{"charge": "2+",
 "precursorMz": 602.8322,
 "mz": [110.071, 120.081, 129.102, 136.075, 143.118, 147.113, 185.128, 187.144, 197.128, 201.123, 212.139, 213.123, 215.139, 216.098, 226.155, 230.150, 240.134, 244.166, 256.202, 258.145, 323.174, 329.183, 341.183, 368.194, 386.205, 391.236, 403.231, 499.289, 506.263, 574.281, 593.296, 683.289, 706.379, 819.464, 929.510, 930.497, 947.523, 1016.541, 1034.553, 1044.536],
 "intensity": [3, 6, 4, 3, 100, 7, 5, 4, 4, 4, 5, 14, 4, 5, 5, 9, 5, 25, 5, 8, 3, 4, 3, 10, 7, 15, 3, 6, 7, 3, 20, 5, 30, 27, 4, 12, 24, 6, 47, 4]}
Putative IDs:
- [Carbamidomethyl]-LSQILSDFPK | likely, 75%
- anything else | unlikely, 25%
Observed mass: 1203.650 Da
Matched peaks:
- 147.113: y1
- 244.166: y2
- 391.236: y3
- 506.263: y4
- 593.296: y5
- 706.379: y6
- 819.464: y7
- 947.523: y8
- 1034.553: y9
- 258.145: b2
- 386.205: b3
- 499.289: b4
- 129.102: y1-H2O
- 226.155: y2-H2O
- 929.510: y8-H2O
- 930.497: y8-NH3
- 1016.541: y9-H2O
- 240.134: b2-H2O
- 368.194: b3-H2O
- 143.118: a1
- 230.150: a2
- 201.123: int LS
- 216.098: int SQ
- 329.183: int SQI
- 120.081: imm F

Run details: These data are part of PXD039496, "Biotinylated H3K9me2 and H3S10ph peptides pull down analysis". Sample: Mus musculus. Conditions of this sample: strain: EGFP-SSC cell line; material: spermatogonial stem cell lysate; treatment: H3K9me2 peptide bait; time: 48 h differentiation co-culture; extract: biotin-streptavidin peptide pull-down, on-bead digest. The protein sample was treated with trypsin for digestion. Note that the instrument was Orbitrap Fusion Lumos. Multiply charged fragments may be listed at their singly charged m/z, since the data were charge-deconvoluted.